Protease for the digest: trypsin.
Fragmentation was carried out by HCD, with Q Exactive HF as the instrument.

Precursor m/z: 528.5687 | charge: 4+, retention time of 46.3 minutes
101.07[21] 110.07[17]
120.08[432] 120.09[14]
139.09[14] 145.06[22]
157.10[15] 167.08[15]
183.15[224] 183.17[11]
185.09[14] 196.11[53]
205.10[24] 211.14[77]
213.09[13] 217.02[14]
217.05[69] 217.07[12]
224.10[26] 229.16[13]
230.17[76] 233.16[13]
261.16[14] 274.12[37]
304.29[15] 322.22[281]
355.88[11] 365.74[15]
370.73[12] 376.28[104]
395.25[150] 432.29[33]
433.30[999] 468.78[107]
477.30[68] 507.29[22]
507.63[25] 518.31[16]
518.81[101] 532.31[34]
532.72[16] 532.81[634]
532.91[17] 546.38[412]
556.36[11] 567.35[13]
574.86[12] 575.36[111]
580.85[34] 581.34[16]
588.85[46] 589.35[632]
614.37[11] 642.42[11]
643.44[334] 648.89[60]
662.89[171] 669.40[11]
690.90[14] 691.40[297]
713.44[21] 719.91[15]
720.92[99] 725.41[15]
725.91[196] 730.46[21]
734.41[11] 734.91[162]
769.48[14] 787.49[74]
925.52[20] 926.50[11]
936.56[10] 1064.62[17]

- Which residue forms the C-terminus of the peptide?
  Residue: lysine (K).

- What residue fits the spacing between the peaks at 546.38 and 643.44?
  The separation is 97.06, consistent with proline (P) at residue mass 97.05.

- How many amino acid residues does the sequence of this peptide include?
  Residue count: 13.

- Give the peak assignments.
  [(376.28, "y(1)"), (433.30, "y(2)"), (546.38, "y(3)"), (643.44, "y(4)"), (322.22, "y(4)^2"), (730.46, "y(5)"), (365.74, "y(5)^2"), (787.49, "y(6)"), (395.25, "b(3)^2"), (936.56, "b(4)"), (468.78, "b(4)^2"), (1064.62, "b(5)"), (532.81, "b(5)^2"), (589.35, "b(6)^2"), (662.89, "b(7)^2"), (691.40, "b(8)^2"), (734.91, "b(9)^2"), (713.44, "y(5)-17"), (769.48, "y(6)-18"), (725.91, "b(9)-18^2"), (145.06, "GS internal"), (157.10, "SP-28 internal"), (167.08, "SP-18 internal"), (183.15, "PL-28 internal"), (185.09, "SP internal"), (205.10, "FG internal"), (211.14, "PL internal"), (233.16, "LF-28 internal"), (261.16, "LF internal"), (101.07, "immonium Q"), (120.08, "immonium F"), (230.17, "intact tag")]

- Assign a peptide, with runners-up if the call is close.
  (+229.16)-SK(+229.16)DFQLFGSPLGK(+229.16), high, 99%

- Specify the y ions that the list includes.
  y1, y2, y3, y4, y5 and y6.